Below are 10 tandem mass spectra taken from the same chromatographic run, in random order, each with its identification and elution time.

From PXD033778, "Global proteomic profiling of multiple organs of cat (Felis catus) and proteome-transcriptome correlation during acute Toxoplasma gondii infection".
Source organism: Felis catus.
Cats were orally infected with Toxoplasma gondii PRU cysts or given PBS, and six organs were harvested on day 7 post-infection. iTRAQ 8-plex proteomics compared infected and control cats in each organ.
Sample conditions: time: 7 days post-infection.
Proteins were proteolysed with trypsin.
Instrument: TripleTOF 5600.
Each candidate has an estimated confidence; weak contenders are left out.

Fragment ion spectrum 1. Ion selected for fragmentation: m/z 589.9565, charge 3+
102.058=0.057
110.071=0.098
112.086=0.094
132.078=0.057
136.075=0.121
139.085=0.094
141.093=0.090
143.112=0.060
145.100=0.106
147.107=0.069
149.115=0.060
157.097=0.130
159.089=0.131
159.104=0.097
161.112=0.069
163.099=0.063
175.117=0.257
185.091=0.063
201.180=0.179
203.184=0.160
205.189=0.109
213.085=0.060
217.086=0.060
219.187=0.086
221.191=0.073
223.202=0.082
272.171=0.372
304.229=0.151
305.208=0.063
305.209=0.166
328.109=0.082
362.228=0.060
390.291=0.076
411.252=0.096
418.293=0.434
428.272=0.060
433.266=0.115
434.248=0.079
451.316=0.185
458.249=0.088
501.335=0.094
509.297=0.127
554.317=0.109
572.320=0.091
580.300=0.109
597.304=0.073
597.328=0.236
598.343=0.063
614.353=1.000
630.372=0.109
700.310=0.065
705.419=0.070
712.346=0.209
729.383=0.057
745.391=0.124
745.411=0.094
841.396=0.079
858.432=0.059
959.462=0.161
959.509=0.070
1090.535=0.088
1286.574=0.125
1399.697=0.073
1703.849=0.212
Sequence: (itraq8)-LM(ox)EDTEDWRPR (99%)
Annotation: 112.09 (R-NH3 immonium) | 175.12 (y1) | 272.17 (y2) | 305.21 (cleaved tag) | 411.25 (y3-NH3) | 418.29 (b1) | 428.27 (y3) | 501.34 (b2-CH4SO) | 597.33 (y4-NH3) | 614.35 (y4) | 630.37 (b3-CH4SO) | 712.35 (y5-NH3) | 729.38 (y5) | 841.40 (y6-NH3) | 858.43 (y6) | 959.46 (y7) | 1286.57 (y10-CH4SO)
Retention time: 27.9 min

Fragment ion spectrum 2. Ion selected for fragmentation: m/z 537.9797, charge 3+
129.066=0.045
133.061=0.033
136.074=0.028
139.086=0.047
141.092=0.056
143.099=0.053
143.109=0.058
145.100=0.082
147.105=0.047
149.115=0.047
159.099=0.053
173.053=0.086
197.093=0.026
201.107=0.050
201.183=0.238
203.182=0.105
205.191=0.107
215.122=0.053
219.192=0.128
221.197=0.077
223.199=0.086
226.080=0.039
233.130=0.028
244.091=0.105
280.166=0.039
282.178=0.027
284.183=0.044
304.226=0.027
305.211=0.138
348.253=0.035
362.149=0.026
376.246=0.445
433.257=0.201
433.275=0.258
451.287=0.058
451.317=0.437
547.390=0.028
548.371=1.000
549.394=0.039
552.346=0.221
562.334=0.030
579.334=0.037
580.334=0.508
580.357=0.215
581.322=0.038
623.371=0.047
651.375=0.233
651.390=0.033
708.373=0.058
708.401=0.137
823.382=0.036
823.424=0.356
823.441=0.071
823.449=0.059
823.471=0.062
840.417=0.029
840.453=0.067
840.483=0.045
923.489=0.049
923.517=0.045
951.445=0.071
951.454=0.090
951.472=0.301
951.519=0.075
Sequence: (itraq8)-AGFAGDQIPK(itraq8) (99%)
Annotation: 129.07 (internal-AG) | 173.05 (internal-GD) | 244.09 (internal-DQ) | 305.21 (cleaved tag) | 348.25 (a1) | 376.25 (b1) | 433.28 (b2) | 451.32 (y1) | 548.37 (y2) | 552.35 (a3) | 562.33 (b3-H2O) | 580.33 (b3) | 581.32 (y8-H2O++) | 651.38 (b4) | 708.40 (b5) | 823.42 (b6) | 923.49 (a7) | 951.47 (b7)
Retention time: 27.0 min

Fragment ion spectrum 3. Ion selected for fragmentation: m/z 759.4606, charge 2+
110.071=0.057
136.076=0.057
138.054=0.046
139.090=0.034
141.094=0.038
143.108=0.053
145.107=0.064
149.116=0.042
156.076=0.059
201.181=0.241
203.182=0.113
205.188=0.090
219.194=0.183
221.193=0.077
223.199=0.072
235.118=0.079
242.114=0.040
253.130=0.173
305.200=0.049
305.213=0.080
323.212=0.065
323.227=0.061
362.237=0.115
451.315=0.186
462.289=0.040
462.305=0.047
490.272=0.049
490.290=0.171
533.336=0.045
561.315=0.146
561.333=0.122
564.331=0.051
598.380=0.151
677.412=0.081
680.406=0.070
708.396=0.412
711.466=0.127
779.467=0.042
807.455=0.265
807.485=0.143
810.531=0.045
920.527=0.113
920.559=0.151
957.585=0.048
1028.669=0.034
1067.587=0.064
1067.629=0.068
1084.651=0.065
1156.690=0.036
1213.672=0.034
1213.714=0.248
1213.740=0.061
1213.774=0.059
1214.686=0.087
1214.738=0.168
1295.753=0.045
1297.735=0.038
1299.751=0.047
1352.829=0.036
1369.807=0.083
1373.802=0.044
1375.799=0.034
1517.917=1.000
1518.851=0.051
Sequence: (itraq8)-GQAFVIFK(itraq8) (99%)
Annotation: 305.21 (cleaved tag) | 362.24 (b1) | 451.32 (y1) | 462.31 (a2) | 490.29 (b2) | 533.34 (a3) | 561.33 (b3) | 598.38 (y2) | 708.40 (b4) | 711.47 (y3) | 779.47 (a5) | 807.46 (b5) | 810.53 (y4) | 920.56 (b6) | 957.59 (y5) | 1067.63 (b7) | 1156.69 (y7) | 1517.92 (p)
Retention time: 36.7 min

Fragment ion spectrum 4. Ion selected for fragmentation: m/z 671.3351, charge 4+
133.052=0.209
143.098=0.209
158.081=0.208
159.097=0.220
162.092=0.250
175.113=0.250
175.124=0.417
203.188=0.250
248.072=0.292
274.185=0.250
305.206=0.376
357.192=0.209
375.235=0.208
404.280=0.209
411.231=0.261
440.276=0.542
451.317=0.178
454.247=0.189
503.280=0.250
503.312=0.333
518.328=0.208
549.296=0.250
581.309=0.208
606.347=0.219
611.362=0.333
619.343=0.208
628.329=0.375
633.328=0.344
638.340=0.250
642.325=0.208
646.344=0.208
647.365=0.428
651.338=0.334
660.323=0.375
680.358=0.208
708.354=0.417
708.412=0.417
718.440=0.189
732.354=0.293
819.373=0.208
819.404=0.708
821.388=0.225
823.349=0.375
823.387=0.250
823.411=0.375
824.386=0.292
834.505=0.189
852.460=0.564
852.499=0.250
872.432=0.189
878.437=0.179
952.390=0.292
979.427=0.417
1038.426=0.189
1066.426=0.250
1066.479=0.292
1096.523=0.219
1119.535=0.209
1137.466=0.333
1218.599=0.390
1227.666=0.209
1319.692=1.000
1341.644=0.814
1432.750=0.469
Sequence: (itraq8)-M(ox)VRPNQDGTLIASC(cam)SNDQTVR (98%)
Annotation: 274.19 (y2) | 375.24 (y3) | 581.31 (b7++) | 651.34 (b9-H2O++) | 708.35 (b10-NH3++) | 732.35 (y6) | 819.40 (y7) | 852.46 (b13++) | 979.43 (y8) | 1066.48 (y9) | 1218.60 (b8) | 1319.69 (b9) | 1432.75 (b10)
Retention time: 22.6 min

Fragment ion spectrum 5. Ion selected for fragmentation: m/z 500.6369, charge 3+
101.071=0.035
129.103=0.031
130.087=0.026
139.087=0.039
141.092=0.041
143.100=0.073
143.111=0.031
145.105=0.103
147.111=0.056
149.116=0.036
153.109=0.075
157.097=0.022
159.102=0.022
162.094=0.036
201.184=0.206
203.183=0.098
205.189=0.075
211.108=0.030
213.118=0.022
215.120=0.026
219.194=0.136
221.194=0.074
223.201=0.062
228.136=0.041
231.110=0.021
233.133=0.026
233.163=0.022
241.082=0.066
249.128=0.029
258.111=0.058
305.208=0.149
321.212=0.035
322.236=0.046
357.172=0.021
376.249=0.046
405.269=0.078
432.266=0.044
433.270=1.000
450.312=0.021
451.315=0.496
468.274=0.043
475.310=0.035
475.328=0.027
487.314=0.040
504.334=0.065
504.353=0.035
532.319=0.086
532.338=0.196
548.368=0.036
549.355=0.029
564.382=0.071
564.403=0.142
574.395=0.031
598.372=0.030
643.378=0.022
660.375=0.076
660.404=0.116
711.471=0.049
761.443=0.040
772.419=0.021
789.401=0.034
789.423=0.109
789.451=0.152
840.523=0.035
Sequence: (itraq8)-QVQEFLK(itraq8) (99%)
Annotation: 101.07 (Q immonium) | 228.14 (internal-VQ) | 258.11 (internal-QE) | 405.27 (a1) | 433.27 (b1) | 451.32 (y1) | 504.35 (a2) | 532.34 (b2) | 564.40 (y2) | 643.38 (b3-NH3) | 660.40 (b3) | 711.47 (y3) | 761.44 (a4) | 772.42 (b4-NH3) | 789.45 (b4) | 840.52 (y4)
Retention time: 30.8 min

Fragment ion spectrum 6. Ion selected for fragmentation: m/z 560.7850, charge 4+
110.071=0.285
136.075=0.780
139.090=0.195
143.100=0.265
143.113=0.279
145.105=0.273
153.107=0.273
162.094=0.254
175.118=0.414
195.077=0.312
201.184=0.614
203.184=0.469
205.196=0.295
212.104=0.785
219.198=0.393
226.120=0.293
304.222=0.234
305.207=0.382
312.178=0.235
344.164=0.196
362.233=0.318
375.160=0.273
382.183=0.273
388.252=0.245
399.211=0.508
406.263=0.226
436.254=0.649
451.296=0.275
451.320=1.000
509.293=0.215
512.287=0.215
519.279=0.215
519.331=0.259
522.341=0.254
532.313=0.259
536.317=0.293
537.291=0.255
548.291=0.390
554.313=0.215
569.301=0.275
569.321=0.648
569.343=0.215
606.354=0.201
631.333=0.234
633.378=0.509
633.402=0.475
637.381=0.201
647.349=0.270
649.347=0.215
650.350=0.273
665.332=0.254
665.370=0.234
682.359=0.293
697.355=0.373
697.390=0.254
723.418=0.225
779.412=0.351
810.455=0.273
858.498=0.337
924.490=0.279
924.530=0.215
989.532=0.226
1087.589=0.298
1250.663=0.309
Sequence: (itraq8)-MTQNPNYYNLQGISHR (99%)
Annotation: 110.07 (H immonium) | 136.08 (Y immonium) | 175.12 (y1) | 312.18 (y2) | 382.18 (y3-NH3) | 399.21 (y3) | 436.25 (b1) | 512.29 (y4) | 537.29 (b2) | 569.32 (y5) | 647.35 (b3-H2O) | 665.37 (b3) | 779.41 (b4) | 810.46 (y7) | 924.49 (y8)
Retention time: 29.5 min

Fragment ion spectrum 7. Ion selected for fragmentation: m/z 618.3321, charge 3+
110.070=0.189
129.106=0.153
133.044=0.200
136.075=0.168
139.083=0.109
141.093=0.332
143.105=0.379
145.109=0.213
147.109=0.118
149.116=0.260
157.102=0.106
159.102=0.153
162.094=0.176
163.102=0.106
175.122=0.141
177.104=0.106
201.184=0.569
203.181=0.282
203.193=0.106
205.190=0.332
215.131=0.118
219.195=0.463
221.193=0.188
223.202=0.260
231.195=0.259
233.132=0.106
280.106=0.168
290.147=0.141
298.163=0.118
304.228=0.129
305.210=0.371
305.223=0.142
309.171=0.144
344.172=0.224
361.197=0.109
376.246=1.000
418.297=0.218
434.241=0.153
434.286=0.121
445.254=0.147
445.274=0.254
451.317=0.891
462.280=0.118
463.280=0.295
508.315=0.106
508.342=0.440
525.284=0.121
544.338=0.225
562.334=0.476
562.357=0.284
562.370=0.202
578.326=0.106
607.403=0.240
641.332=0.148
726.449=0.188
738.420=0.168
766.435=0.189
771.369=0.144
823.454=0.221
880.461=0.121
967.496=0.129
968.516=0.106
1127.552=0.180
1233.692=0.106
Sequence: (itraq8)-ASVGFGGSC(cam)FQK(itraq8) (99%)
Annotation: 133.04 (C(cam) immonium) | 305.21 (cleaved tag) | 376.25 (b1) | 434.29 (y1-NH3) | 445.27 (b2-H2O) | 451.32 (y1) | 463.28 (b2) | 544.34 (b3-H2O) | 562.36 (b3) | 726.45 (y3) | 766.44 (b5) | 823.45 (b6) | 967.50 (b8) | 1127.55 (b9)
Retention time: 29.3 min

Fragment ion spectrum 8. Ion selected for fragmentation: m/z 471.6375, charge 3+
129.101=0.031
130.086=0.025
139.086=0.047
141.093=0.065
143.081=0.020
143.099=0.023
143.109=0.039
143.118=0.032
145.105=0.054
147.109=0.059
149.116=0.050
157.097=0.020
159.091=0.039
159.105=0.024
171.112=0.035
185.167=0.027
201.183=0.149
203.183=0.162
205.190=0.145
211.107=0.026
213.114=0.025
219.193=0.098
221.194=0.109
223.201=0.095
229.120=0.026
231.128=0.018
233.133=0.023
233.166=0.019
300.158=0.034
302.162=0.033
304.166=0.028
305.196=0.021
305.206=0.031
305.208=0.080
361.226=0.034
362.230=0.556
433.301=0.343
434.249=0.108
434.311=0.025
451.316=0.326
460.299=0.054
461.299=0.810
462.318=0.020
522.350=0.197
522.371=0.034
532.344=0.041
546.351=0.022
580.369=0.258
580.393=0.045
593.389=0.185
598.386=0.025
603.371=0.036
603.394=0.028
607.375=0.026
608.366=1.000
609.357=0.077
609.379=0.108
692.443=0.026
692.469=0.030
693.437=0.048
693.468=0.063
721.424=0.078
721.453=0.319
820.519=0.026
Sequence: (itraq8)-GVFIVAAK(itraq8) (99%)
Annotation: 143.08 (internal-AA) | 143.12 (internal-VA-CO) | 171.11 (internal-VA) | 305.21 (cleaved tag) | 362.23 (b1) | 433.30 (a2) | 451.32 (y1) | 461.30 (b2) | 522.35 (y2) | 580.37 (a3) | 593.39 (y3) | 608.37 (b3) | 721.45 (b4) | 820.52 (b5)
Retention time: 32.3 min

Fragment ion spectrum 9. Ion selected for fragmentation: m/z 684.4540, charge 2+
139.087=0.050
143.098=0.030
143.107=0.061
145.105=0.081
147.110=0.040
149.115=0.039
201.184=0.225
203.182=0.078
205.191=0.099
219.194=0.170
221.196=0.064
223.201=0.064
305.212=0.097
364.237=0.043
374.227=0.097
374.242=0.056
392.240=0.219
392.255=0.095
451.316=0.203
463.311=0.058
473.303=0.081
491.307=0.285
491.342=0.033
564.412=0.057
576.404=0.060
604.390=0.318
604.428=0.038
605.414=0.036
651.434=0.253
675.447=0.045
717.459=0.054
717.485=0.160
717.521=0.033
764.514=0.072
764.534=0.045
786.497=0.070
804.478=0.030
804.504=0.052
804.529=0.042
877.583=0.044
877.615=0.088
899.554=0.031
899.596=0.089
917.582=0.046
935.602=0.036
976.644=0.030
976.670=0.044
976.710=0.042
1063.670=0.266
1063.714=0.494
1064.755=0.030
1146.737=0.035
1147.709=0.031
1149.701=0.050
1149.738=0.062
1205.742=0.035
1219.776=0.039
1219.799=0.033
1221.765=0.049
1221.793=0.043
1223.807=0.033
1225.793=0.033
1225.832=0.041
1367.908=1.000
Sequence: (itraq8)-SVLISLK(itraq8) (99%)
Annotation: 305.21 (cleaved tag) | 374.24 (y4-NH3++) | 392.24 (b1) | 451.32 (y1) | 463.31 (a2) | 473.30 (b2-H2O) | 491.31 (b2) | 564.41 (y2) | 576.40 (a3) | 604.39 (b3) | 651.43 (y3) | 675.45 (p-H2O++) | 717.49 (b4) | 764.51 (y4) | 786.50 (b5-H2O) | 804.50 (b5) | 877.62 (y5) | 899.60 (b6-H2O) | 917.58 (b6) | 976.67 (y6) | 1367.91 (p)
Retention time: 34.0 min

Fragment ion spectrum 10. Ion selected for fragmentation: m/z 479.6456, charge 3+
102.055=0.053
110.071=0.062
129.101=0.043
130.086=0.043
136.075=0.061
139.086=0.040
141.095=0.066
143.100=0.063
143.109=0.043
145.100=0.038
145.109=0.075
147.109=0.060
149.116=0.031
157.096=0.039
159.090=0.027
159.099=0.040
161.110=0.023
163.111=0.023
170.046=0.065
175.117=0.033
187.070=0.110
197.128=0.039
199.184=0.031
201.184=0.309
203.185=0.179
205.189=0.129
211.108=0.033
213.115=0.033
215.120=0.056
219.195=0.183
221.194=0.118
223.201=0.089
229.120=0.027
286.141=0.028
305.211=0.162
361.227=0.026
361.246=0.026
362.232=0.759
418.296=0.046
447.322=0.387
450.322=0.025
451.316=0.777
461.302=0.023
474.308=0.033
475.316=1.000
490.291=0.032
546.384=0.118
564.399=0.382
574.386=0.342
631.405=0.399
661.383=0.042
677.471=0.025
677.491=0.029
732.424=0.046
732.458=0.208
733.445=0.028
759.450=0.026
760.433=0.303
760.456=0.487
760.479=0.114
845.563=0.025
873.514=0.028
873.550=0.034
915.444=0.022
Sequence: (itraq8)-GLVGEIIK(itraq8) (99%)
Annotation: 102.06 (E immonium) | 129.10 (internal-VG-CO) | 157.10 (internal-VG) | 187.07 (internal-GE) | 286.14 (internal-VGE) | 305.21 (cleaved tag) | 362.23 (b1) | 447.32 (a2) | 451.32 (y1) | 475.32 (b2) | 546.38 (a3) | 564.40 (y2) | 574.39 (b3) | 631.41 (b4) | 677.49 (y3) | 732.46 (a5) | 760.46 (b5)
Retention time: 34.0 min